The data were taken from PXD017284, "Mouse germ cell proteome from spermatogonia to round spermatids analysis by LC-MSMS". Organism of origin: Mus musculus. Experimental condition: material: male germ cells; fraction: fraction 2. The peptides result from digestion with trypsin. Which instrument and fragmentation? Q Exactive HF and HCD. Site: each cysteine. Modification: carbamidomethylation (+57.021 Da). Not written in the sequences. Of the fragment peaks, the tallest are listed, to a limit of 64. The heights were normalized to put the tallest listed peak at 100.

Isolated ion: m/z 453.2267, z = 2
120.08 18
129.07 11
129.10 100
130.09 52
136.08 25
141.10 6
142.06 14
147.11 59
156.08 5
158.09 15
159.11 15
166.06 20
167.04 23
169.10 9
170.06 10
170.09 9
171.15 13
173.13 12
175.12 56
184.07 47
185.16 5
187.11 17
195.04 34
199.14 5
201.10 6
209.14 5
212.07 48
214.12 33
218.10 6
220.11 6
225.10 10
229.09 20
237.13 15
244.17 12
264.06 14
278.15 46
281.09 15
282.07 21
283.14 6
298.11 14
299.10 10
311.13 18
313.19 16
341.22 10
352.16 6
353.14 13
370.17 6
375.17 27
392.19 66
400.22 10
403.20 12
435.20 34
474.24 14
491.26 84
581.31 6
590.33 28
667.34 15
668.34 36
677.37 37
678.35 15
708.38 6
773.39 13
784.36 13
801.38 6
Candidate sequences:
#1 NNSVVNMK [very strong]
Formula: C36H64N12O13S
Share of listed intensity explained: 47%
Bonds covered: 6 of 7
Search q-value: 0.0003
Measured neutral mass: 904.439 Da
Order taken from the database: none
Annotated peaks: 129.10 (y1-H2O+) | 130.09 (y1-NH3+) | 147.11 (y1+) | 201.10 (a2+) | 212.07 (b2-NH3+) | 229.09 (b2+) | 278.15 (y2+) | 298.11 (b3-H2O+) | 299.10 (b3-NH3+) | 313.19 (int(VVN)) | 375.17 (y3-NH3+) | 392.19 (y3+) | 400.22 (int(NSVV)) | 474.24 (y4-NH3+) | 491.26 (y4+) | 590.33 (y5+) | 677.37 (y6+)